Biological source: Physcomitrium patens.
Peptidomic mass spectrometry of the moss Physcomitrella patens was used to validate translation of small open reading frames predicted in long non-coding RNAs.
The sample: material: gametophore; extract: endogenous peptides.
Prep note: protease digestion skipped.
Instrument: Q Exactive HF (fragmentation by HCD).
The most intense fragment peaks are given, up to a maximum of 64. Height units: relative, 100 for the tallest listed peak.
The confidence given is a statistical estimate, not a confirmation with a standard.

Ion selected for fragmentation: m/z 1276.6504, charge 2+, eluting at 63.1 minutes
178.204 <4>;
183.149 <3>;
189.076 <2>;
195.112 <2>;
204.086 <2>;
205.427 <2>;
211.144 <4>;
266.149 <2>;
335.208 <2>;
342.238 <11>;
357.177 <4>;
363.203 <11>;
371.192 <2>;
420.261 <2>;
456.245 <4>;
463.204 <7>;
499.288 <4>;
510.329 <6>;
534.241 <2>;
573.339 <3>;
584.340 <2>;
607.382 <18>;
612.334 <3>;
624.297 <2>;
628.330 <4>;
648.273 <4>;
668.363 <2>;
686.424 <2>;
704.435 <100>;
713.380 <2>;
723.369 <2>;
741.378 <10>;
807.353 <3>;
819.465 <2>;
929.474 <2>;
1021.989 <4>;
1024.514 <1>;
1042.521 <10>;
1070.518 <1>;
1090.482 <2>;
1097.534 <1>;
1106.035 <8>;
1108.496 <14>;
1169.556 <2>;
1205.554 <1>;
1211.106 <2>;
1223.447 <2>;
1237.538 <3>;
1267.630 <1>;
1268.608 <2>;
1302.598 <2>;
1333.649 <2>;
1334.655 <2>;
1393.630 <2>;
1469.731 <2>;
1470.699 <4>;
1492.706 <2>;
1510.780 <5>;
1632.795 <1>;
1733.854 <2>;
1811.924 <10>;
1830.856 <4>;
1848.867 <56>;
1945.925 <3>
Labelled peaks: 183.15 -> int. PL-CO; 195.11 -> int. PP; 211.14 -> int. PL; 266.15 -> int. PPA; 342.24 -> y3; 357.18 -> b3; 363.20 -> int. PPPA; 371.19 -> int. DVGV; 456.25 -> b4; 510.33 -> y5; 573.34 -> int. PPPAPL; 584.34 -> a6; 607.38 -> y6; 612.33 -> b6; 704.44 -> y7; 713.38 -> a7; 723.37 -> b7-H2O; 741.38 -> b7; 819.47 -> y8; 1021.99 -> b19 2+; 1024.51 -> b10-H2O; 1042.52 -> b10; 1070.52 -> b20 2+; 1106.04 -> b21 2+; 1211.11 -> b23 2+; 1469.73 -> b14; 1510.78 -> y14; 1632.80 -> b15; 1733.85 -> b16; 1811.92 -> y17; 1830.86 -> b17-H2O; 1848.87 -> b17; 1945.93 -> b18
Likeliest peptide: [+42.0106]-AKDVGVEPGFPSKDYTDPPPAPLI (99%)
Theoretical neutral mass: 2551.2846 Da | Mass error: +0.6 ppm | Cleavages seen: 14 of 23 | Measured neutral mass: 2551.286 Da